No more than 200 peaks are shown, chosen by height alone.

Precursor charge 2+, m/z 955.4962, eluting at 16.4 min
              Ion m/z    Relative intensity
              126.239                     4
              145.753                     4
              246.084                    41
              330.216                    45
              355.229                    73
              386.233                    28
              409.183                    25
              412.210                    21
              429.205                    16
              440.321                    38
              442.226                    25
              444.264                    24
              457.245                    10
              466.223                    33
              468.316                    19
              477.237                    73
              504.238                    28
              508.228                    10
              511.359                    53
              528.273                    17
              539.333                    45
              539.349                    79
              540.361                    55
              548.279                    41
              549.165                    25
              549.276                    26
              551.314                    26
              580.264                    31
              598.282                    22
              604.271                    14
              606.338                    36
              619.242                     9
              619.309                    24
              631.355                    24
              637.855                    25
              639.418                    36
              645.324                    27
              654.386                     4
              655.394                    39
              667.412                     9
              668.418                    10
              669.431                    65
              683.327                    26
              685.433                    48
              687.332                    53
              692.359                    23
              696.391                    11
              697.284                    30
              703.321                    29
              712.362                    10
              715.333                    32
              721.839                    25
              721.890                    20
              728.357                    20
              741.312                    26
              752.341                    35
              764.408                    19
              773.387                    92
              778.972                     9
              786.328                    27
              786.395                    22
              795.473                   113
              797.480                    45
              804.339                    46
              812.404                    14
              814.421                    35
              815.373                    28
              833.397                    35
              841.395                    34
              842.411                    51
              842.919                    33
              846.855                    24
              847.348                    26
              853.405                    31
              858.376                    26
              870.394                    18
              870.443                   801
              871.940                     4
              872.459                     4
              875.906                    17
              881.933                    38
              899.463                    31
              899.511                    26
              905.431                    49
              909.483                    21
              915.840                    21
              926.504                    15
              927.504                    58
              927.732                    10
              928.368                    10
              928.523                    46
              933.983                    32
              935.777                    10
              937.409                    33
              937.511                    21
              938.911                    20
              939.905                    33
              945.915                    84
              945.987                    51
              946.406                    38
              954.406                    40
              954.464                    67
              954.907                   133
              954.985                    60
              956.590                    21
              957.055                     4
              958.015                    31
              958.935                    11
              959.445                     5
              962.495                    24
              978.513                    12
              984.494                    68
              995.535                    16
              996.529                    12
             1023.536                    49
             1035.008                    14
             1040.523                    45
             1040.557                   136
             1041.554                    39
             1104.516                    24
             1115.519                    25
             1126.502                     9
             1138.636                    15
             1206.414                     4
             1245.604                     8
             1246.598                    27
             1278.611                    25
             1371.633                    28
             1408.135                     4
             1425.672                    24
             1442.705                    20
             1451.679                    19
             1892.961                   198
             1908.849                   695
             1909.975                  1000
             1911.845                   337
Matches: {"LIQLAQQMNPPGAASGSAR": "99%"}
Modified residues: none; Error: -3.2 ppm; Matched intensity: 43%; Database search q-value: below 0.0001; From protein: GTPase Der (der, B2UMV5); Location: 379-397; Measured neutral mass: 1908.978 Da
Explained peaks: 355.23: b(3) | 440.32: a(4) | 468.32: b(4) | 477.24: y(5) | 511.36: a(5) | 539.35: b(5) | 548.28: y(6) | 619.31: y(7) | 639.42: a(6) | 667.41: b(6) | 721.84: y(15)++ | 773.39: y(9) | 795.47: b(7) | 833.40: y(17)-H2O++ | 842.41: y(17)++ | 842.92: y(17)++ M+1 | 853.41: y(10)-NH3 | 870.44: y(10) | 909.48: b(8)-NH3 | 926.50: b(8) | 984.49: y(11) | 1023.54: b(9)-NH3 | 1040.56: b(9) | 1041.55: b(9) M+1 | 1115.52: y(12) | 1371.63: y(14) | 1425.67: y(15)-NH3 | 1442.71: y(15) | 1909.98: p

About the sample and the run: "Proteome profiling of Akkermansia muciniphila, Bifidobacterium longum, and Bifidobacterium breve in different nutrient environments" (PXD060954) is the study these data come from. Taxonomy: Akkermansia muciniphila ATCC BAA-835. Recorded for this sample: strain: ATCC BAA-835; treatment: monoculture; medium: BHI base medium; material: cell pellet; time: 24 h. The digesting enzyme was trypsin. Tandem mass spectra were obtained on timsTOF Pro.